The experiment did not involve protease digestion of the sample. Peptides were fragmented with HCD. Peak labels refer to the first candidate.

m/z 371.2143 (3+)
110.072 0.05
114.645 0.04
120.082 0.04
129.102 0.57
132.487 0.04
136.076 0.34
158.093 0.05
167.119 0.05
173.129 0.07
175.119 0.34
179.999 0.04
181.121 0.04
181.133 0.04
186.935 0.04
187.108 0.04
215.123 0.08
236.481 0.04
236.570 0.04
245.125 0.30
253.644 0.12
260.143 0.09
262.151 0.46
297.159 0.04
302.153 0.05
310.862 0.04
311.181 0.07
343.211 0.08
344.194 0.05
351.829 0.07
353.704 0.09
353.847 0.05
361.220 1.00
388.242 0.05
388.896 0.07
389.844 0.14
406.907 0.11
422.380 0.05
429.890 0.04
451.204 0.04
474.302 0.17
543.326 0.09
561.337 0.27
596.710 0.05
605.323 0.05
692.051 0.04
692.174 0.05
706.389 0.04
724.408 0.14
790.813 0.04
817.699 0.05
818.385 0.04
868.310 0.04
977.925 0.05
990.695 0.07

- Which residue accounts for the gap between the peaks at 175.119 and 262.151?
  Observed difference: 87.032. Matching residue: serine (S). Residue mass: 87.032.

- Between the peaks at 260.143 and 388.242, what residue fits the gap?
  For a gap of 128.099, the match is lysine (K), with residue mass 128.095.

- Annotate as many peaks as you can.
  175.119 = y1+ +R, 262.151 = y2+ +S, 361.220 = y3+ +V, 474.302 = y4+ +I, 561.337 = y5+ +S, 260.143 = b2+ +KM, 388.242 = b3+ +K, 158.093 = y1-NH3+, 245.125 = y2-NH3+, 343.211 = y3-H2O+, 344.194 = y3-NH3+, 543.326 = y5-H2O+, 706.389 = y6-H2O+, 187.108 = internal VS, 136.076 = imm(Y)

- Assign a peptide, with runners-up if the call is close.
  KMKYSIVSR [99%]